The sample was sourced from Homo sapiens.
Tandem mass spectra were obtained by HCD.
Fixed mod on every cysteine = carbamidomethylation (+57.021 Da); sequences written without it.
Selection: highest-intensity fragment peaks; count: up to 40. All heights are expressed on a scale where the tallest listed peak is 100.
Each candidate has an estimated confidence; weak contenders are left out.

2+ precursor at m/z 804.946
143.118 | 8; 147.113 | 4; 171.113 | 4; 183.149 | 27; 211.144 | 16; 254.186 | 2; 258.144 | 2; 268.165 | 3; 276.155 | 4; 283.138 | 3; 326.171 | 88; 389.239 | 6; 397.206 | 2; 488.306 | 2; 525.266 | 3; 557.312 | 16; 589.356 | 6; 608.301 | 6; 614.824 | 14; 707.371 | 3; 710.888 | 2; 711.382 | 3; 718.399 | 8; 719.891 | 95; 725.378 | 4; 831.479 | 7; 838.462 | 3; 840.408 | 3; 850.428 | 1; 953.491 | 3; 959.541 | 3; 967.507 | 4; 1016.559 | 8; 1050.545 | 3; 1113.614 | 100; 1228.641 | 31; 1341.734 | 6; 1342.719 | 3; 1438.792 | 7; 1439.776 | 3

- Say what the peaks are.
  m/z 1113.614: y10+
m/z 719.891: y13++
m/z 326.171: internal PLD
m/z 1228.641: y11+
m/z 183.149: internal PL-CO
m/z 211.144: internal PL
m/z 557.312: y10++
m/z 614.824: y11++
m/z 1016.559: y9+
m/z 143.118: a2+
m/z 718.399: y6+
m/z 831.479: y7+
m/z 608.301: internal PLDPGQ
m/z 1341.734: y12+
m/z 389.239: y3+
m/z 589.356: y5+
m/z 147.113: y1+
m/z 276.155: y2+
m/z 171.113: b2+
m/z 525.266: internal PGQLE
m/z 711.382: y13-NH3++
m/z 283.138: internal PGQ
m/z 268.165: b3+
m/z 959.541: y8+
m/z 258.144: y2-H2O+
m/z 710.888: y13-H2O++
m/z 488.306: y4+

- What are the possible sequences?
  AVPLDPGQLETVLEK
Certainty: confident, 99%
Runners-up: none close

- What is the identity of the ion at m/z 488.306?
  You are looking at y4+ at m/z 488.306, which corresponds to the last 4 residues (VLEK), charge 1+.

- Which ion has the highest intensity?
  The peak at m/z 1113.614 is y10+: the last 10 residues (PGQLETVLEK), charge 1+.

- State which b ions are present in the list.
  b2 and b3.

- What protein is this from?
  Sorting nexin-11 (SNX11, Q9Y5W9), residues 256 to 270.